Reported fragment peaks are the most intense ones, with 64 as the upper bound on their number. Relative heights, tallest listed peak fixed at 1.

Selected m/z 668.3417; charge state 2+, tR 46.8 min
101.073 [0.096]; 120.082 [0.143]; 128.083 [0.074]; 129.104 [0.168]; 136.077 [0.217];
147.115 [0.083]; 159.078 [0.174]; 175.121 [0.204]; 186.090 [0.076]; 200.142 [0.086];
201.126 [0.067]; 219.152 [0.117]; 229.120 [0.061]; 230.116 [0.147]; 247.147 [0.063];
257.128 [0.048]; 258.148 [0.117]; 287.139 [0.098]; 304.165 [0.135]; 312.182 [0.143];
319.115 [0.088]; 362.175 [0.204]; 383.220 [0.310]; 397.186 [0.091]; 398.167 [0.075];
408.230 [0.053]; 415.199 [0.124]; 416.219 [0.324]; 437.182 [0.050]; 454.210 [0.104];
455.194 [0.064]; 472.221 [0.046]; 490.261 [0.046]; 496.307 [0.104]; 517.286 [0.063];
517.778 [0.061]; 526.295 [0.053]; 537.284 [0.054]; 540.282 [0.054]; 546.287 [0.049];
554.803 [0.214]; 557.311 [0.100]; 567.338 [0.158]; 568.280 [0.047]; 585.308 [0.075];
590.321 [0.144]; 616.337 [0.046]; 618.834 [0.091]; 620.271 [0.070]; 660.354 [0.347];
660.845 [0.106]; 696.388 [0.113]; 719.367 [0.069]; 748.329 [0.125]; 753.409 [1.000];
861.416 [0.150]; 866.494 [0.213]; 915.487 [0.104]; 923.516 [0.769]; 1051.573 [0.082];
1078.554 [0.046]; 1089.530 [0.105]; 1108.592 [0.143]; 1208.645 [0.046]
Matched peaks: y1 175.121 | y5 620.271 | y6 748.329 | y7 861.416 | y9 1089.530 | b2 247.147 | b3 362.175 | a2 219.152 | imm. Q 101.073 | imm. F 120.082
What it could be: {"VFDIIQSDENR": "90%"}
Modified residues: none
Formula: C57H90N16O21
Monoisotopic mass: 1334.6466 Da
Error: +16.6 ppm
Backbone bonds with an ion: 6 of 10
Order taken from the database: V1-F2, S7-N10

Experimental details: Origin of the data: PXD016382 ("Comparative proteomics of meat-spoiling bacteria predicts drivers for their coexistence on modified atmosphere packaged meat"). Sample conditions: material: bacterial cells; medium: meat simulation medium; time: exponential growth phase. Digestion enzyme: trypsin. Mass spectrometer Q Exactive HF-X, fragmentation HCD.